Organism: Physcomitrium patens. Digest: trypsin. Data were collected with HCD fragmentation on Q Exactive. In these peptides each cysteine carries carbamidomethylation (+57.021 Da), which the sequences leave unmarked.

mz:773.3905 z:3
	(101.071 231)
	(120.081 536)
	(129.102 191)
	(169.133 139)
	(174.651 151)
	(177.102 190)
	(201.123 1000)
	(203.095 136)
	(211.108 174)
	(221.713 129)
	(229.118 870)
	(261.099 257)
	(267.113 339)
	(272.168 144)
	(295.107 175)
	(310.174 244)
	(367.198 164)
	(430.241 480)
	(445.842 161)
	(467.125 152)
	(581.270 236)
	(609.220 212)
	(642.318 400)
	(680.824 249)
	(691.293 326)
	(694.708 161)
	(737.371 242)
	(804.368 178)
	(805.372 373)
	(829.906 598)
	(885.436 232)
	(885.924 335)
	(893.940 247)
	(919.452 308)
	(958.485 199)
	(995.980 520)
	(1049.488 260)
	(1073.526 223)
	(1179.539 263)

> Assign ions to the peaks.
y2: 272.168
y4: 430.241
y6: 642.318
y10: 1073.526
y12^2+: 680.824
y13^2+: 737.371
y15^2+: 829.906
y16^2+: 893.940
y18^2+: 995.980
b2: 229.118
b9: 958.485
y16-17^2+: 885.436
b2-18: 211.108
b3-18: 310.174
b4-18: 367.198
a2: 201.123
imm(Q): 101.071
imm(F): 120.081

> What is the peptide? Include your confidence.
EVVGFQGQLTWDTSKPDGTPR
Reliability: very likely